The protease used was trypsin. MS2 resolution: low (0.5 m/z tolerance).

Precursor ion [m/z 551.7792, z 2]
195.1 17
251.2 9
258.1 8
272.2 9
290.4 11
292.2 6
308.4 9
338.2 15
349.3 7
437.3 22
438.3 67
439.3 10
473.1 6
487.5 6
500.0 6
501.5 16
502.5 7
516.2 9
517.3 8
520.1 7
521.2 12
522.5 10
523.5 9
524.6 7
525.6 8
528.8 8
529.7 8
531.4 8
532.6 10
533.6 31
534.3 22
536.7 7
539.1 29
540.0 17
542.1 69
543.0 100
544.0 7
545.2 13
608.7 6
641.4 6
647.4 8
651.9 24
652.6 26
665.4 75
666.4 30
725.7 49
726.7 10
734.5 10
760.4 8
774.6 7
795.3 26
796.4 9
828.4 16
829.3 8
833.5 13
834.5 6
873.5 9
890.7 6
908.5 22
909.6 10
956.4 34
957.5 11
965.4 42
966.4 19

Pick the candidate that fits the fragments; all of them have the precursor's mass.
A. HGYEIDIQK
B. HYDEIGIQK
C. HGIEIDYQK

HGIEIDYQK, option C.

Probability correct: 0.99
Identified fragments:
| m/z | ion |
|---|---|
| 195.1 | b2 |
| 258.1 | y2-NH3 |
| 437.3 | b4 |
| 438.3 | y3 |
| 439.3 | y3 isotope |
| 543.0 | parent-H2O++ |
| 647.4 | b6-H2O |
| 665.4 | b6 |
| 795.3 | y6 |
| 796.4 | y6 isotope |
| 828.4 | b7 |
| 829.3 | b7 isotope |
| 908.5 | y7 |
| 909.6 | y7 isotope |
| 956.4 | b8 |
| 957.5 | b8 isotope |
| 965.4 | y8 |
| 966.4 | y8 isotope |